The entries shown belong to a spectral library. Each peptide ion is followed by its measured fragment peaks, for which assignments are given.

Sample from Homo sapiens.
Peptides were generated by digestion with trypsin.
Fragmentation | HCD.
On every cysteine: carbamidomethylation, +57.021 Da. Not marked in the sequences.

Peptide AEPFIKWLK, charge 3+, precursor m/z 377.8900
#1 moz 173.092; int 100; annotation a2
#2 moz 285.142; int 62
#3 moz 466.794; int 57; annotation y7^2+ isotope
#4 moz 466.292; int 55; annotation y7^2+
#5 moz 129.103; int 49; annotation y1-H2O
#6 moz 120.081; int 48; annotation imm F
#7 moz 217.134; int 46
#8 moz 102.056; int 42; annotation imm E
#9 moz 321.134; int 40
#10 moz 201.087; int 38; annotation b2
#11 moz 245.128; int 33
#12 moz 155.082; int 32
#13 moz 175.119; int 28
#14 moz 687.457; int 27; annotation y5
#15 moz 147.113; int 26; annotation y1
#16 moz 130.065; int 22
#17 moz 359.874; int 20
#18 moz 574.371; int 20; annotation y4
#19 moz 835.526; int 18; annotation y6 isotope
#20 moz 159.092; int 18; annotation imm W
#21 moz 170.060; int 18
#22 moz 834.524; int 18; annotation y6
#23 moz 446.276; int 16; annotation y3
#24 moz 199.181; int 16
#25 moz 233.165; int 15
#26 moz 193.139; int 15
#27 moz 365.496; int 14
#28 moz 130.086; int 14; annotation y1-NH3
#29 moz 110.071; int 14
#30 moz 510.736; int 12
#31 moz 489.254; int 11
#32 moz 510.234; int 8
#33 moz 272.134; int 8
#34 moz 361.199; int 8
#35 moz 131.070; int 8
#36 moz 320.880; int 8
#37 moz 371.168; int 8
#38 moz 219.122; int 7
#39 moz 133.086; int 7
#40 moz 158.092; int 7
#41 moz 112.087; int 7
#42 moz 149.023; int 7
#43 moz 138.055; int 6
#44 moz 521.807; int 6; annotation y8-H2O^2+
#45 moz 500.728; int 6
#46 moz 428.266; int 6; annotation y3-H2O
#47 moz 136.076; int 6
#48 moz 329.157; int 6
#49 moz 417.765; int 6; annotation y6^2+
#50 moz 529.348; int 6
#51 moz 260.197; int 6; annotation y2
#52 moz 265.962; int 5
#53 moz 561.315; int 5
#54 moz 509.733; int 5
#55 moz 329.647; int 5
#56 moz 259.169; int 5
#57 moz 185.165; int 5
#58 moz 329.887; int 5
#59 moz 672.387; int 5; annotation PFIKW internal
#60 moz 480.207; int 5
#61 moz 453.191; int 5
#62 moz 389.665; int 4
#63 moz 237.134; int 4
#64 moz 311.147; int 4
Probability: 99%

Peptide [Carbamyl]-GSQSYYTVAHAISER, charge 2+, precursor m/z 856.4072
#1 moz 385.147; int 100; annotation b4-H2O
#2 moz 783.412; int 90; annotation y7
#3 moz 983.528; int 89; annotation y9
#4 moz 1146.591; int 75; annotation y10
#5 moz 712.375; int 60; annotation y6
#6 moz 882.481; int 49; annotation y8
#7 moz 298.115; int 44; annotation b3-H2O
#8 moz 575.315; int 43; annotation y5
#9 moz 403.158; int 43; annotation b4
#10 moz 175.119; int 38; annotation y1
#11 moz 548.210; int 31; annotation b5-H2O
#12 moz 391.194; int 31; annotation y3
#13 moz 187.083; int 31
#14 moz 136.076; int 30; annotation imm Y
#15 moz 216.098; int 26; annotation SQ internal
#16 moz 316.125; int 26; annotation b3
#17 moz 198.087; int 22; annotation SQ-H2O internal
#18 moz 1396.687; int 22; annotation y12
#19 moz 1309.656; int 21; annotation y11
#20 moz 504.278; int 20; annotation y4
#21 moz 367.137; int 19
#22 moz 342.141; int 16
#23 moz 101.071; int 16; annotation imm Q
#24 moz 255.109; int 14
#25 moz 285.120; int 14; annotation SQS-H2O internal
#26 moz 101.035; int 14; annotation b1
#27 moz 209.103; int 13; annotation AH internal
#28 moz 110.071; int 13; annotation imm H
#29 moz 368.121; int 13
#30 moz 656.389; int 12
#31 moz 188.067; int 12; annotation b2
#32 moz 484.224; int 12
#33 moz 280.141; int 12; annotation AHA internal
#34 moz 412.183; int 12
#35 moz 483.223; int 11
#36 moz 369.141; int 11
#37 moz 170.056; int 11; annotation b2-H2O
#38 moz 360.152; int 10
#39 moz 480.257; int 10
#40 moz 695.348; int 9; annotation y6-NH3
#41 moz 303.130; int 9; annotation SQS internal
#42 moz 273.120; int 9
#43 moz 145.061; int 8
#44 moz 643.321; int 8
#45 moz 223.108; int 8; annotation SY-CO internal
#46 moz 127.050; int 7
#47 moz 205.093; int 7
#48 moz 374.167; int 7; annotation y3-NH3
#49 moz 674.400; int 6
#50 moz 144.077; int 6
#51 moz 350.110; int 6
#52 moz 375.162; int 6; annotation a4
#53 moz 641.443; int 6
#54 moz 251.103; int 6; annotation SY internal
#55 moz 199.071; int 6
#56 moz 299.139; int 6
#57 moz 304.162; int 6; annotation y2
#58 moz 655.386; int 6
#59 moz 393.225; int 6; annotation AHAI internal
#60 moz 566.222; int 6; annotation b5
#61 moz 265.119; int 6; annotation YT internal
#62 moz 268.166; int 6
#63 moz 313.114; int 5
#64 moz 1129.571; int 5; annotation y10-NH3
Probability: 99%